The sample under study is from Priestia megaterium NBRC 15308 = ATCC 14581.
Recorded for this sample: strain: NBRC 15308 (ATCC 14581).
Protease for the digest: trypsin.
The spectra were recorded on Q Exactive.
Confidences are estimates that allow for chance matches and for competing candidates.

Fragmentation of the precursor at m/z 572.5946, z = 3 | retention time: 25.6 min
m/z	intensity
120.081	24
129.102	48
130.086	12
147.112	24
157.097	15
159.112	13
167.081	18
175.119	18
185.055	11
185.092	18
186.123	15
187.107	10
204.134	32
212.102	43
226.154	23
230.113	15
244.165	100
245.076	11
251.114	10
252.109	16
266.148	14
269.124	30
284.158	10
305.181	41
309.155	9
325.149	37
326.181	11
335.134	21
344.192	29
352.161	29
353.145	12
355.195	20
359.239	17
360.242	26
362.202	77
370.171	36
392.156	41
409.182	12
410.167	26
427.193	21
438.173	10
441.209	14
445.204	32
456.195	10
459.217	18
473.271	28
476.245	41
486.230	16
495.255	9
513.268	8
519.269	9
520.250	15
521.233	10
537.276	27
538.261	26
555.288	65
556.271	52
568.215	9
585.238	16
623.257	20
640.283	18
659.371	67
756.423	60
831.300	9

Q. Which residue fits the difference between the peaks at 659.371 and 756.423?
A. For a gap of 97.052, the match is proline (P), with residue mass 97.053.

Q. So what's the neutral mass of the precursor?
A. By the relation M = (m/z − 1.00728) × 3, M is 1714.762 Da.

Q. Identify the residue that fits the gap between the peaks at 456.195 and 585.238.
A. The gap comes to 129.043. The residue that fits is glutamate (E), residue mass 129.043.

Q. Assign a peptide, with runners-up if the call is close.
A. FGHNEMDEPSVTQPK (confident, 99%)

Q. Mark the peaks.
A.
* 147.112 = y1 +K
* 244.165 = y2 +P
* 473.271 = y4 +TQ
* 659.371 = y6 +SV
* 756.423 = y7 +P
* 456.195 = b4
* 585.238 = b5 +E
* 831.300 = b7 +MD
* 129.102 = y1-H2O
* 130.086 = y1-NH3
* 226.154 = y2-H2O
* 355.195 = y3-NH3
* 568.215 = b5-NH3
* 266.148 = int(PSV-H2O)
* 284.158 = int(PSV)
* 438.173 = int(GHNE)
* 513.268 = int(PSVTQ)
* 120.081 = imm. F

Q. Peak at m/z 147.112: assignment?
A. m/z 147.112 is y1: the last residue (K), charge 1+.

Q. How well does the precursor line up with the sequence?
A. Theoretical m/z 572.5946; mass error -0.1 ppm.

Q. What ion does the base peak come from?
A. What appears at m/z 244.165 is y2, namely the last 2 residues (PK), charge 1+.

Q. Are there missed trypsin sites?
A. It has none.